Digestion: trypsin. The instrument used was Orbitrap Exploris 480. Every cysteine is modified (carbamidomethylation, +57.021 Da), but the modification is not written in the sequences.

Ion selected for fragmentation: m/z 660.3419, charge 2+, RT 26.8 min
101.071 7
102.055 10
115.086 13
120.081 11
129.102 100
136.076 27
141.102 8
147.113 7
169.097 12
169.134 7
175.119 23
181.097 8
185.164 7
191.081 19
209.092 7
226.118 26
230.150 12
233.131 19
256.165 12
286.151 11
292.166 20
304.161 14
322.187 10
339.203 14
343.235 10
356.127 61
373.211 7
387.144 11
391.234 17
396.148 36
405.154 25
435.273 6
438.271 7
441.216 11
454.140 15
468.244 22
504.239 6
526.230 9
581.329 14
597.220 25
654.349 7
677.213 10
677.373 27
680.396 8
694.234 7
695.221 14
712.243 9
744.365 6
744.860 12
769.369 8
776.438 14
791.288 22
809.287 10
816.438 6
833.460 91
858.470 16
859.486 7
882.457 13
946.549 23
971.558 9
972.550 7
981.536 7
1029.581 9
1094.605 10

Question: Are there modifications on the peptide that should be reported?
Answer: Yes, it has oxidation on M3.

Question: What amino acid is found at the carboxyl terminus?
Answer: It is arginine (R).

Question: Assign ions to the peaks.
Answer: Imm-Q 101.071; a1 102.055; Imm-F 120.081; y1 175.119; b2-H2O 209.092; y2 322.187; b3-H2O 356.127; y3 435.273; b5-H2O 526.230; y5 677.373; y6 776.438; y7-NH3 816.438; y7 833.460; y8 946.549; y9-CH4SO 1029.581

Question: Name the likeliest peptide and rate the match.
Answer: EPM(ox)IGVNQLFR (very high, 99%)

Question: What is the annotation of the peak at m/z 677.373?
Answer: mz=677.373; ion=y5; description=the last 5 residues (NQLFR), charge 1+